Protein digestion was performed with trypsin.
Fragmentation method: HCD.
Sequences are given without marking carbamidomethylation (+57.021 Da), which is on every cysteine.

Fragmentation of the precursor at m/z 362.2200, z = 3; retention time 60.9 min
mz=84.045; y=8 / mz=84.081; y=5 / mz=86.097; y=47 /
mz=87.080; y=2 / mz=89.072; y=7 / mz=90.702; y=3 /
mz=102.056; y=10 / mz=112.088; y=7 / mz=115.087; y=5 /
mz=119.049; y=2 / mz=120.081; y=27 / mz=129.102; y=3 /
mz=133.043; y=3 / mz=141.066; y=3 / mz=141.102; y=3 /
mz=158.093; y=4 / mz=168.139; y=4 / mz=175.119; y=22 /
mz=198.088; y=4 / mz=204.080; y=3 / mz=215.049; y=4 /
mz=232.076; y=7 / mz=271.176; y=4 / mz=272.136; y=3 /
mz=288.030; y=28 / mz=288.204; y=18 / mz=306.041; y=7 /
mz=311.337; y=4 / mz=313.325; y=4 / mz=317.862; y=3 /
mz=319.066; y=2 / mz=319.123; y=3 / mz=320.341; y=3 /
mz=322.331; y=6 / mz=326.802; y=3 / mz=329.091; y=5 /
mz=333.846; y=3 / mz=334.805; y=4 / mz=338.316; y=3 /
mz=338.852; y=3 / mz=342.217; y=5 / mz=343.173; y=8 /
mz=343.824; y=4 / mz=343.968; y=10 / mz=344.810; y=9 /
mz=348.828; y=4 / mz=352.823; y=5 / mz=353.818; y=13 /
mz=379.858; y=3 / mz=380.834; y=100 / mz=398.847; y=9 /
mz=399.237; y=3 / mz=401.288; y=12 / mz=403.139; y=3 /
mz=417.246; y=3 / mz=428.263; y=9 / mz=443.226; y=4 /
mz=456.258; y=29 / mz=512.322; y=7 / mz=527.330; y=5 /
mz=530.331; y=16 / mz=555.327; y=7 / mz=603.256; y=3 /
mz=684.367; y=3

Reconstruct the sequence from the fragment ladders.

The precursor m/z of 362.2200 at charge 3+ translates to a neutral mass of 1083.638 Da.

Reading from the C-terminal end, the y series starts at water plus a proton (19.018):
y1 175.119: +156.101 = R
y2 288.204: +113.085 = L/I
y3 401.288: +113.084 = L/I
y4 530.331: +129.043 = E
Last y ion to whole peptide (MH+): 554.31 = residues left unassigned

Start at 1.007 (a proton) and follow the b series from the N-terminus:
b2 272.136: +271.129 = a gap that could be D + R
b3 343.173: +71.037 = A
b4 456.258: +113.085 = L/I
b5 555.327: +99.069 = V
b6 684.367: +129.040 = E
From the final b ion to the whole peptide (MH+ minus water): 382.27 = residues left unassigned

Result: [271.129]ALVELLR, incomplete where a mass is shown. L stands for leucine or isoleucine, which have the same mass.

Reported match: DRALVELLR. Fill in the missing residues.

The gap of 271.129 is DR, calculated 271.128.
The whole peptide comes to 1083.640 Da, against 1083.638 measured.

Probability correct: 99%
Ions assigned: 86.097 = immonium L/I; 456.258 = b4; 175.119 = y1; 288.204 = y2; 530.331 = y4; 401.288 = y3; 102.056 = immonium E; 428.263 = a4; 343.173 = b3; 84.045 = immonium E-H2O; 555.327 = b5; 512.322 = y4-H2O; 112.088 = immonium R-NH3; 527.330 = a5; 158.093 = y1-NH3; 271.176 = y2-NH3; 272.136 = b2; 684.367 = b6